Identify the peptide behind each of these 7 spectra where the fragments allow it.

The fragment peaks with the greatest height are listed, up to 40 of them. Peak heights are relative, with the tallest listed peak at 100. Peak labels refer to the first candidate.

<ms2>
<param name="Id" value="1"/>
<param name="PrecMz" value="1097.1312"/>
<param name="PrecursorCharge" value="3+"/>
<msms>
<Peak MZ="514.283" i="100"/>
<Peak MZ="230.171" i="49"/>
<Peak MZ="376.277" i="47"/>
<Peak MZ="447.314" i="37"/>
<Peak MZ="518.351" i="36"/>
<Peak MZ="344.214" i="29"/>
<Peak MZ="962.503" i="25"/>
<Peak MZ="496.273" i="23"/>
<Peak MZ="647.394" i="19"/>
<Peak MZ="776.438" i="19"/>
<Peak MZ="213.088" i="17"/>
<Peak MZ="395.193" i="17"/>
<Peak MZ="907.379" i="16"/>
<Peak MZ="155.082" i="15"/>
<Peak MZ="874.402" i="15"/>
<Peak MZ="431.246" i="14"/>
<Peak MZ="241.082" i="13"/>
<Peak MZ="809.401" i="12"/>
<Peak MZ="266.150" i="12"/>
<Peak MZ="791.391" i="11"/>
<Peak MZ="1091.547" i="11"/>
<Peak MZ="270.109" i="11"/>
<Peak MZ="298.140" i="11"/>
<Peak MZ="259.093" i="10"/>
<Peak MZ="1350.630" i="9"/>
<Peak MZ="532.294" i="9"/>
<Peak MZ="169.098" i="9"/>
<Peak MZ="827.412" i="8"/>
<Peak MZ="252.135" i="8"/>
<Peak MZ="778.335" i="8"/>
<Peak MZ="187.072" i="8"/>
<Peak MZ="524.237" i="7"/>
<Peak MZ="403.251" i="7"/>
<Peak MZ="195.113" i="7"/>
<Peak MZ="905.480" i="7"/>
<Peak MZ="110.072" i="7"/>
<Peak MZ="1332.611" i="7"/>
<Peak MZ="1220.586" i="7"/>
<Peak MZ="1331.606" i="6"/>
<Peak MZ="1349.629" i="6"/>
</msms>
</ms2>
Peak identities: 376.277 y(1) | 447.314 y(2) | 518.351 y(3) | 647.394 y(4) | 776.438 y(5) | 905.480 y(6) | 962.503 y(7) | 1091.547 y(8) | 1220.586 y(9) | 1349.629 y(10) | 344.214 b(1) | 431.246 b(2) | 1332.611 y(10)-NH3 | 514.283 b(3)-H3PO4 | 778.335 b(5)-H3PO4 | 907.379 b(6)-H3PO4 | 403.251 a(2) | 155.082 internal-GP | 169.098 internal-PA | 187.072 internal-EG | 195.113 internal-PP | 213.088 internal-PD | 241.082 internal-EE-H2O | 252.135 internal-GPP | 259.093 internal-EE | 266.150 internal-PPA | 298.140 internal-PAE | 395.193 internal-PPAE | 524.237 internal-PPAEE | 230.171 whole tag | 1350.630 y(10) isotope
Suggested sequence: (+229.16)-NST(+79.97)PS(+79.97)EPDSGQGPPAEEEEGEEEAAK(+229.16), weak; (+229.16)-NST(+79.97)PSEPDS(+79.97)GQGPPAEEEEGEEEAAK(+229.16), very weak; (+229.16)-NSTPS(+79.97)EPDS(+79.97)GQGPPAEEEEGEEEAAK(+229.16), very weak
Localization is not certain.
Measured neutral mass: 3288.372 Da

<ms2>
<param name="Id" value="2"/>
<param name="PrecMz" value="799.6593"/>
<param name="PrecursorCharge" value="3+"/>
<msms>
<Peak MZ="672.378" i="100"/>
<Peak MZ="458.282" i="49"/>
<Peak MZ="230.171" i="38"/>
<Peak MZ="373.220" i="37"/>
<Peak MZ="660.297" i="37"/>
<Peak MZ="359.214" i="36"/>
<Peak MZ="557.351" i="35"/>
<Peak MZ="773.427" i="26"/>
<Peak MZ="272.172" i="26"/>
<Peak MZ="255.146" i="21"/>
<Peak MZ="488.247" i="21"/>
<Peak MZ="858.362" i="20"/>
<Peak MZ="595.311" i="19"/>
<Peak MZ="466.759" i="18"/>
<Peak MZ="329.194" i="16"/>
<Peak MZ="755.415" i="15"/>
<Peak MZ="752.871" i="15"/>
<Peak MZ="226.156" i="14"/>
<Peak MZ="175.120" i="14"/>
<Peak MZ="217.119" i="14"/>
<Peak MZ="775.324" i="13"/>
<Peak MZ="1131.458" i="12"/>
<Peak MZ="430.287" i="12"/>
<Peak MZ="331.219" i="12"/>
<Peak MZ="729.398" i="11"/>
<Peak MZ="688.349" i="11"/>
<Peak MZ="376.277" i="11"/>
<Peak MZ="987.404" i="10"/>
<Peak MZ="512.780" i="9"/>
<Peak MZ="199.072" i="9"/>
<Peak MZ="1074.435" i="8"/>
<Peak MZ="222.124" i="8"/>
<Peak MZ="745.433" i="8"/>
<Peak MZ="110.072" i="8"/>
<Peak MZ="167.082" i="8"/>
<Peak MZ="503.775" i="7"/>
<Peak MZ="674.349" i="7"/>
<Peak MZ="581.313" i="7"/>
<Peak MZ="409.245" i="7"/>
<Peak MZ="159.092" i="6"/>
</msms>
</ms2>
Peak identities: no assignments
Suggested sequence: no reliable match
Measured neutral mass: 2395.956 Da

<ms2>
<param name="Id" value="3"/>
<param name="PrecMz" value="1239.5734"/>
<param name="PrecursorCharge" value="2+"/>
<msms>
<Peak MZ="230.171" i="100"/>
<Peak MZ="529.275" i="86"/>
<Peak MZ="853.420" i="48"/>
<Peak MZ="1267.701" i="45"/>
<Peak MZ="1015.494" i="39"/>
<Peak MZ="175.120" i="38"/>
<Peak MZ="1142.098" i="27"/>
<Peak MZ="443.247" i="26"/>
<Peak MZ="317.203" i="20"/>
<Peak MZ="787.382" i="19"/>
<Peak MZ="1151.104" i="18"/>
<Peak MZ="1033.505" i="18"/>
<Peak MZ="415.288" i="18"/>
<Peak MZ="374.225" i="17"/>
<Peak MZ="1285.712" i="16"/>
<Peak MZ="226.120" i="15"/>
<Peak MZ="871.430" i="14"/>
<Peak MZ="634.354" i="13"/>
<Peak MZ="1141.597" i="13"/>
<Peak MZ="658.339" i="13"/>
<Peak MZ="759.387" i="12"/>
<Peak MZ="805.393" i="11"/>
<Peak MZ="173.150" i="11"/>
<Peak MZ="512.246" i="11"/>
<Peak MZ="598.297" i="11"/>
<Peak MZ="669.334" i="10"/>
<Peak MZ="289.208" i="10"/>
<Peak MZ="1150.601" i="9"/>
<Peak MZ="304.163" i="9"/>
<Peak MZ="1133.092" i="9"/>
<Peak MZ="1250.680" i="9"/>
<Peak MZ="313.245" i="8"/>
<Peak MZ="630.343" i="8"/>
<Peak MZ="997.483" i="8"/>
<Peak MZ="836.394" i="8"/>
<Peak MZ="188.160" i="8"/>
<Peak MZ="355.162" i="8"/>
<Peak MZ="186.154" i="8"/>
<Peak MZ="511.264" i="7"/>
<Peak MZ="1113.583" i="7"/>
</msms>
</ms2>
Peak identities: 175.120 y(1) | 304.163 y(2) | 529.275 y(4) | 317.203 b(1) | 374.225 b(2) | 511.264 y(4)-H2O | 512.246 y(4)-NH3 | 598.297 y(5)-H3PO4 | 669.334 y(6)-H3PO4 | 853.420 y(8)-H3PO4 | 1267.701 y(10)-H3PO4 | 634.354 y(10)-H3PO4^2 | 443.247 b(3)-H3PO4 | 658.339 b(5)-H3PO4 | 787.382 b(6)-H3PO4 | 1015.494 b(8)-H3PO4 | 289.208 a(1) | 226.120 internal-PQ | 355.162 internal-PQE | 415.288 internal-GK(+229.16) | 230.171 whole tag
Suggested sequence: (+229.16)-SGS(+79.97)SQELDGK(+229.16)PSAS(+79.97)PQER, moderate; (+229.16)-SGSS(+79.97)QELDGK(+229.16)PSAS(+79.97)PQER, very weak
Localization is not certain.
Measured neutral mass: 2477.132 Da

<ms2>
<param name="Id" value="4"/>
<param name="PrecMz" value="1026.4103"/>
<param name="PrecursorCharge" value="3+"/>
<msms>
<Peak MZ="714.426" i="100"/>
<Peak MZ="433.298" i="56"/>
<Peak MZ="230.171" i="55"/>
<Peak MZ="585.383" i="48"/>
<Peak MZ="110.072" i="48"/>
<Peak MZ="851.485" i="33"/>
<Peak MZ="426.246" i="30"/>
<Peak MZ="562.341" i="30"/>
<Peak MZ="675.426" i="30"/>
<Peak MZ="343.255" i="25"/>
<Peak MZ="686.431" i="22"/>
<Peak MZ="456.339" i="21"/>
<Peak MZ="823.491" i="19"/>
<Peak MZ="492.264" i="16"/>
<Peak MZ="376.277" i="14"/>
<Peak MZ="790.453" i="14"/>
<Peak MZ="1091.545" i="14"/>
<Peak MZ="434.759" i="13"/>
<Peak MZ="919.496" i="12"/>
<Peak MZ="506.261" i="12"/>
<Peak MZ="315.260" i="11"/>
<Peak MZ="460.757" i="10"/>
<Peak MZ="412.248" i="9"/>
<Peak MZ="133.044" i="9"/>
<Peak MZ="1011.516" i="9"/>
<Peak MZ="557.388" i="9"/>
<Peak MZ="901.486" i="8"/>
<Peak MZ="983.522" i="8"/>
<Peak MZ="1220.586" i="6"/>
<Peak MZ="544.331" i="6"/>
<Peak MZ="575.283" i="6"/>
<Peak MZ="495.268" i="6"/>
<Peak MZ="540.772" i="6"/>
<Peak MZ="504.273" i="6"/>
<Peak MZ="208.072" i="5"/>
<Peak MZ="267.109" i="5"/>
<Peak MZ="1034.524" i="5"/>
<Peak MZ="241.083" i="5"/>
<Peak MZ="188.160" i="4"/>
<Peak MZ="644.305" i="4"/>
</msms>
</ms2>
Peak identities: 376.277 y(1) | 433.298 y(2) | 562.341 y(3) | 675.426 y(4) | 790.453 y(5) | 919.496 y(6) | 1034.524 y(7) | 1091.545 y(8) | 1220.586 y(9) | 343.255 b(1) | 456.339 b(2) | 585.383 b(3) | 714.426 b(4) | 851.485 b(5) | 426.246 b(5)^2 | 1011.516 b(6) | 506.261 b(6)^2 | 544.331 y(3)-H2O | 901.486 y(6)-H2O | 540.772 b(7)-H3PO4^2 | 315.260 a(1) | 557.388 a(3) | 686.431 a(4) | 823.491 a(5) | 983.522 a(6) | 267.109 internal-EH | 110.072 imm. H | 133.044 imm. C(cam) | 230.171 whole tag
Suggested sequence: (+229.16)-LLEEHC(+57.02)S(+79.97)SS(+79.97)S(+79.97)EEEGDEDLEGK(+229.16), very weak; (+229.16)-LLEEHC(+57.02)S(+79.97)S(+79.97)SS(+79.97)EEEGDEDLEGK(+229.16), very weak; (+229.16)-LLEEHC(+57.02)S(+79.97)S(+79.97)S(+79.97)SEEEGDEDLEGK(+229.16), very weak; (+229.16)-LLEEHC(+57.02)SS(+79.97)S(+79.97)S(+79.97)EEEGDEDLEGK(+229.16), very weak
Localization is not certain.
Measured neutral mass: 3076.209 Da

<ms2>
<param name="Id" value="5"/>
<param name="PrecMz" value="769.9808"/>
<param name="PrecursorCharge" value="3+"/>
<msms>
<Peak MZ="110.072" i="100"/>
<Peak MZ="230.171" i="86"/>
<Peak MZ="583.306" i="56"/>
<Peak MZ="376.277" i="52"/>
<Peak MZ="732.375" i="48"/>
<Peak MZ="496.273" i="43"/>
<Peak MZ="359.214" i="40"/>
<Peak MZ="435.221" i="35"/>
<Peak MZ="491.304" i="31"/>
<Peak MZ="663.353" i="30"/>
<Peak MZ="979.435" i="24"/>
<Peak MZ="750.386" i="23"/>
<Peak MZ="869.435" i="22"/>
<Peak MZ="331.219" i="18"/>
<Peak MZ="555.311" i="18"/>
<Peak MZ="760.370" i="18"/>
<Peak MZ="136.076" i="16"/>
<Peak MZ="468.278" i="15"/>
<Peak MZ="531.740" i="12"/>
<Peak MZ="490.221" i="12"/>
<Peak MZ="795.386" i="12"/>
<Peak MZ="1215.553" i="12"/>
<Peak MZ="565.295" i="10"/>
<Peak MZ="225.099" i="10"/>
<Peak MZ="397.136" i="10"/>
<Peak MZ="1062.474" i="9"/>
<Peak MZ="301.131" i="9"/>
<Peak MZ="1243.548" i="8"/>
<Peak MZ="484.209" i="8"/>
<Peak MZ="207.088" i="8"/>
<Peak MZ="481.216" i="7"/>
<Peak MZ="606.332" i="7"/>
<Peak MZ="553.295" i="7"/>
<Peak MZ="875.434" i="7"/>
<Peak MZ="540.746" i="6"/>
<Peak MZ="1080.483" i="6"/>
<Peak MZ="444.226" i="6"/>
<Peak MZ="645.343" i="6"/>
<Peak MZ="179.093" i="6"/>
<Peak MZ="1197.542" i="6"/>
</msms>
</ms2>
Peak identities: 376.277 y(1) | 491.304 y(2) | 606.332 y(3) | 663.353 y(4) | 484.209 y(6)^2 | 359.214 b(1) | 496.273 b(2) | 583.306 b(3) | 795.386 b(5) | 645.343 y(4)-H2O | 732.375 y(5)-H3PO4 | 869.435 y(6)-H3PO4 | 435.221 y(6)-H3PO4^2 | 565.295 b(3)-H2O | 979.435 b(7)-H3PO4 | 490.221 b(7)-H3PO4^2 | 1080.483 b(8)-H3PO4 | 540.746 b(8)-H3PO4^2 | 1243.548 b(9)-H3PO4 | 331.219 a(1) | 468.278 a(2) | 555.311 a(3) | 207.088 internal-HS-H2O | 225.099 internal-HS | 301.131 internal-YH | 110.072 imm. H | 136.076 imm. Y | 230.171 whole tag
Suggested sequence: (+229.16)-EHSPDS(+79.97)DTYHS(+79.97)GDDK(+229.16), strong
Cleavages seen: 9 of 14; Measured neutral mass: 2306.921 Da; Order taken from the database: P4-D5, S6-Y9, H10-S11

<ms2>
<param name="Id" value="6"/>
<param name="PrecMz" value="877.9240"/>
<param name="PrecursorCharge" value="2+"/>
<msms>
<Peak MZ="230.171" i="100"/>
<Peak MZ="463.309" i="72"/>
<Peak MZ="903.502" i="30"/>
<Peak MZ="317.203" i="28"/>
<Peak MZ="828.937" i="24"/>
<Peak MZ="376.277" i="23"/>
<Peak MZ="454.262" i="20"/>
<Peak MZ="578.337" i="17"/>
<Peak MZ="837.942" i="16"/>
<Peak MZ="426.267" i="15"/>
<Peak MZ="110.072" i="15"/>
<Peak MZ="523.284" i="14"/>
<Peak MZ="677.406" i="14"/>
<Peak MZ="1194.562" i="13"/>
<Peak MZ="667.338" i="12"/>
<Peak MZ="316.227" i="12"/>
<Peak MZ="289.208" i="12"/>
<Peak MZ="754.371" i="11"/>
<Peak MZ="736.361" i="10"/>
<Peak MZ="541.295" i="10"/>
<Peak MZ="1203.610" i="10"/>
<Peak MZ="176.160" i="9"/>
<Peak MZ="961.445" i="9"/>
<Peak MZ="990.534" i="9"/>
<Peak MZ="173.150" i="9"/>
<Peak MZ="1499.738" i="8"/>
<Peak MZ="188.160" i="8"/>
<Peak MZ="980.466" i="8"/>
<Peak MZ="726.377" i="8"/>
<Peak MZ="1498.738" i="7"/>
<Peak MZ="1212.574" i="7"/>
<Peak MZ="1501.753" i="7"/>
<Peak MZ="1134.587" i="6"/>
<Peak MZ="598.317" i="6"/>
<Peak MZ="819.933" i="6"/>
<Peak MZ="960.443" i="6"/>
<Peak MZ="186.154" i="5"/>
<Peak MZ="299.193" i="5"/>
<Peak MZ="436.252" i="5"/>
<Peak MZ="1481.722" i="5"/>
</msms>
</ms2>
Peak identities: 376.277 y(1) | 463.309 y(2) | 578.337 y(3) | 677.406 y(4) | 903.502 y(6) | 990.534 y(7) | 317.203 b(1) | 454.262 b(2) | 541.295 b(3) | 598.317 b(4) | 1203.610 y(10)-H3PO4 | 436.252 b(2)-H2O | 523.284 b(3)-H2O | 667.338 b(5)-H3PO4 | 754.371 b(6)-H3PO4 | 980.466 b(8)-H3PO4 | 1194.562 b(10)-H3PO4 | 289.208 a(1) | 426.267 a(2) | 828.937 p-H3PO4^2 | 110.072 imm. H | 230.171 whole tag
Suggested sequence: (+229.16)-SHSGS(+79.97)SPEVDSK(+229.16), moderate; (+229.16)-SHSGSS(+79.97)PEVDSK(+229.16), very weak; (+229.16)-SHS(+79.97)GSSPEVDSK(+229.16), very weak
Localization is not certain.
Measured neutral mass: 1753.833 Da

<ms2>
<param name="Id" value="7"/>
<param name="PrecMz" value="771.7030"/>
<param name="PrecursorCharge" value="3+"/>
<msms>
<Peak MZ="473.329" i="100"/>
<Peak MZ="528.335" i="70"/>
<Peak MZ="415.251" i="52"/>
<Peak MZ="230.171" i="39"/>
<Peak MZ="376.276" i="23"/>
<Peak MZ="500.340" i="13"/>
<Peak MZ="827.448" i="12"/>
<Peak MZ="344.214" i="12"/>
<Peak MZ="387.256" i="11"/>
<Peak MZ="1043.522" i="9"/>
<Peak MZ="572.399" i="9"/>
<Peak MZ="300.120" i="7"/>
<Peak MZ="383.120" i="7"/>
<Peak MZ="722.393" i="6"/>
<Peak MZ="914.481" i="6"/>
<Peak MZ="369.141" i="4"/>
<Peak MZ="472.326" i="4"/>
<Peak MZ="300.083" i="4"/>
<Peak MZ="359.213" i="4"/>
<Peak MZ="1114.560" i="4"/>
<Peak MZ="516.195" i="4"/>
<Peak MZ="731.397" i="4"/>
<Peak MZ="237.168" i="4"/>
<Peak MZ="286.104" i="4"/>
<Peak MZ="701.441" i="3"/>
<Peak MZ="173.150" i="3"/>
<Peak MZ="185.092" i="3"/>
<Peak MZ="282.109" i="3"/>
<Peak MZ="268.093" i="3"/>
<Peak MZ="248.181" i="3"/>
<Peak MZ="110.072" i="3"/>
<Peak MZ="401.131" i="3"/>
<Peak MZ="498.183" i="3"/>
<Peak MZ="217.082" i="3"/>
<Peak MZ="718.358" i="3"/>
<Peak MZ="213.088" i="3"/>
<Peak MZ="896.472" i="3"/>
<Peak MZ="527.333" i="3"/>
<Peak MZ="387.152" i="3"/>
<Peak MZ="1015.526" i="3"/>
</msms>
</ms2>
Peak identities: 376.276 y(1) | 473.329 y(2) | 237.168 y(2)^2 | 572.399 y(3) | 701.441 y(4) | 344.214 b(1) | 415.251 b(2) | 528.335 b(3) | 827.448 b(6) | 914.481 b(7) | 1043.522 b(8) | 1114.560 b(9) | 896.472 b(7)-H2O | 387.256 a(2) | 500.340 a(3) | 1015.526 a(8) | 185.092 internal-PS | 217.082 internal-SE | 282.109 internal-PSD-H2O | 300.120 internal-PSD | 387.152 internal-PSDS | 516.195 internal-PSDSE | 230.171 whole tag
Suggested sequence: (+229.16)-NAIPSDSEADS(+79.97)DTEVPK(+229.16), moderate; (+229.16)-NAIPSDSEADSDT(+79.97)EVPK(+229.16), very weak
Localization is not certain.
Measured neutral mass: 2312.087 Da

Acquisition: Derived from Mus musculus. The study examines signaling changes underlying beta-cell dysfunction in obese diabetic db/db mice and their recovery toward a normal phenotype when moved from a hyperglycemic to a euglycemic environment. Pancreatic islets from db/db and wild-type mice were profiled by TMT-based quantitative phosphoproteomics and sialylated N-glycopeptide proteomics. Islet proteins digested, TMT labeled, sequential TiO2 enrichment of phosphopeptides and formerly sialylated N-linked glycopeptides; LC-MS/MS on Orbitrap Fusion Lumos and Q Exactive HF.